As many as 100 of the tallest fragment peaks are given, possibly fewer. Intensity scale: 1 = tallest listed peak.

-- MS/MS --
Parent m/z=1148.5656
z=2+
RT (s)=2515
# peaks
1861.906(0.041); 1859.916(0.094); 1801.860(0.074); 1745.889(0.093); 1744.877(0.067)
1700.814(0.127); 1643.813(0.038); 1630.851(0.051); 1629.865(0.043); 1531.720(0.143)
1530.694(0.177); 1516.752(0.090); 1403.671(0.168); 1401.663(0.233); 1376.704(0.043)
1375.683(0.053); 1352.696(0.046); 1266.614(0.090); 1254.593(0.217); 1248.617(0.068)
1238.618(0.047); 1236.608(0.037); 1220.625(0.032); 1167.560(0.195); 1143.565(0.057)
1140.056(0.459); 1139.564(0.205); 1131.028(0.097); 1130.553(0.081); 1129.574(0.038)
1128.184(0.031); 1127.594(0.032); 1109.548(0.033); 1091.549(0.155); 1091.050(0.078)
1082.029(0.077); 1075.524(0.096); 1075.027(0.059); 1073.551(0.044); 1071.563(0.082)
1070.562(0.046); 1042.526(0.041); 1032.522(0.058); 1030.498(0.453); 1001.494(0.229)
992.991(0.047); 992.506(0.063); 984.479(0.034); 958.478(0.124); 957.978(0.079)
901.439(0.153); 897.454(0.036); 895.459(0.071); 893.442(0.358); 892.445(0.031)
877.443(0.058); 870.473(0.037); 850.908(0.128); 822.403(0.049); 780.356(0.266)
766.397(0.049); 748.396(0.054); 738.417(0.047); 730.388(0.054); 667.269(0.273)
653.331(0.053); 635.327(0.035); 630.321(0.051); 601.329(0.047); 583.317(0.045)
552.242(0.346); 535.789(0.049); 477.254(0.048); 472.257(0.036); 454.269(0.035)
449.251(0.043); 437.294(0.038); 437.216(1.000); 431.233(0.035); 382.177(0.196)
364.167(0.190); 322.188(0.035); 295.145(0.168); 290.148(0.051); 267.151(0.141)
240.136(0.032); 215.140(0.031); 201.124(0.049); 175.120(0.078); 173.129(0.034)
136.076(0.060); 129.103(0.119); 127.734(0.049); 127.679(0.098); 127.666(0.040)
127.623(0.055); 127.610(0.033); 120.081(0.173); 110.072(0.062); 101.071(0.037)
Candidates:
* FFSLTGLEFSHHLIDDFRD [near certain]
Formula: C107H150N26O31 | Precursor error: +9.0 ppm | Bond coverage: 18 of 18 | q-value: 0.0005
Assignments: 290.148 = y(2), 437.216 = y(3), 552.242 = y(4), 667.269 = y(5), 780.356 = y(6), 893.442 = y(7), 1030.498 = y(8), 1167.560 = y(9), 1254.593 = y(10), 1401.663 = y(11), 1530.694 = y(12), 1643.813 = y(13), 822.403 = y(13)++, 1700.814 = y(14), 850.908 = y(14)++, 1801.860 = y(15), 901.439 = y(15)++, 957.978 = y(16)++, 1001.494 = y(17)++, 1075.027 = y(18)++, 295.145 = b(2), 382.177 = b(3), 653.331 = b(6), 895.459 = b(8), 1042.526 = b(9), 1129.574 = b(10), 1266.614 = b(11), 1403.671 = b(12), 1516.752 = b(13), 1629.865 = b(14), 1744.877 = b(15), 1859.916 = b(16), 1082.029 = b(18)++, 992.991 = y(17)-NH3++, 364.167 = b(3)-H2O, 477.254 = b(4)-H2O, 635.327 = b(6)-H2O, 748.396 = b(7)-H2O, 877.443 = b(8)-H2O, 1248.617 = b(11)-H2O, 267.151 = a(2), 1375.683 = a(12), 1139.564 = prec-H2O++, 1140.056 = prec-NH3++, 173.129 = int SL-CO, 201.124 = int SL, 215.140 = int LT, 110.072 = immonium H, 120.081 = immonium F, 958.478 = y(16)++ iso1, 1075.524 = y(18)++ iso1, 1745.889 = b(15) iso1

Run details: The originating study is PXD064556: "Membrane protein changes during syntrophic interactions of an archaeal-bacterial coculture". Species in the dataset: Nitratidesulfovibrio vulgaris str. Hildenborough and Methanococcus maripaludis S2. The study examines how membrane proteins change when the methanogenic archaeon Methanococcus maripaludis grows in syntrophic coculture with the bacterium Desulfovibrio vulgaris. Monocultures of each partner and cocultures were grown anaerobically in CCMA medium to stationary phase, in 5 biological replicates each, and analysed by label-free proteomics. Sample conditions: material: whole cells; medium: CCMA medium, anaerobic, 37 °C; time: stationary phase. Proteolytic enzyme: trypsin. These are HCD spectra acquired on Orbitrap Exploris 480.